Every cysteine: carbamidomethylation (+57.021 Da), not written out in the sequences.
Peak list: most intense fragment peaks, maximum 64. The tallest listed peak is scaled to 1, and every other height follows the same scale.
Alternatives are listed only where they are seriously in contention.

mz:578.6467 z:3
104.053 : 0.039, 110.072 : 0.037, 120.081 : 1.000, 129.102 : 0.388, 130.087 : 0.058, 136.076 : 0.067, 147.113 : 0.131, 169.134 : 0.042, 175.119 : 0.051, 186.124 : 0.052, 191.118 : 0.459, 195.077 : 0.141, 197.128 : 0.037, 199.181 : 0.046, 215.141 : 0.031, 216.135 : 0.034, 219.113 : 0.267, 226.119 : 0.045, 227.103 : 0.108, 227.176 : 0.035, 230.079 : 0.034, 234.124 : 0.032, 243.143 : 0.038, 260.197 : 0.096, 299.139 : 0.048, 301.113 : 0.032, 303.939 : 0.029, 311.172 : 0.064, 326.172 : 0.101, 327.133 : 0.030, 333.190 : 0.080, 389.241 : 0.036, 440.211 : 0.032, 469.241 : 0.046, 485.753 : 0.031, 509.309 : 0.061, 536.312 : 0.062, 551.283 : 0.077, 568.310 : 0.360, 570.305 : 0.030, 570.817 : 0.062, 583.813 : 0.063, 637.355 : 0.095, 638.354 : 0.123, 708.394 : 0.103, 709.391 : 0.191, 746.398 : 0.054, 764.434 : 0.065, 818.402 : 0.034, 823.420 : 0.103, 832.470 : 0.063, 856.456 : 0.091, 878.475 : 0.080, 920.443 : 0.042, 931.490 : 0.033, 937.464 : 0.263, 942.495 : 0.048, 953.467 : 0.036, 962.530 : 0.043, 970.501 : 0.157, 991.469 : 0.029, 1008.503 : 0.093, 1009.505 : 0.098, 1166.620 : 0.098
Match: KNPEVPVNFAEFSKK (prob. 0.99)
Modified residues: none; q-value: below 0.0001; Taxon: Mus musculus; Precursor neutral mass: 1732.918 Da
Ion assignments: imm F = 120.081, y1-18 = 129.102, y1-17 = 130.087, y1 = 147.113, VP-28 internal = 169.134, FA-28 internal = 191.118, VP internal = 197.128, SK internal = 216.135, FA internal = 219.113, b2-17 = 226.119, PE internal = 227.103, b2 = 243.143, PVN internal = 311.172, PEV internal = 326.172, NPEV internal = 440.211, b4 = 469.241, y8^2 = 485.753, y4 = 509.309, b5-17 = 551.283, b5 = 568.310, y10^2 = 583.813, y5 = 638.354, y6 = 709.391, y13^2 = 746.398, b7 = 764.434, y7 = 856.456, b8 = 878.475, y8-17 = 953.467, y8 = 970.501, y10 = 1166.620

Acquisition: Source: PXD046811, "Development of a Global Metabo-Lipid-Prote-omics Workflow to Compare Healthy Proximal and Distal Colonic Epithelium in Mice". Origin (species): Mus musculus. The sample: genotype: wild type; health: healthy. Proteins were digested with trypsin. The peptide ions were fragmented by HCD; the mass spectrometer was Q Exactive HF-X.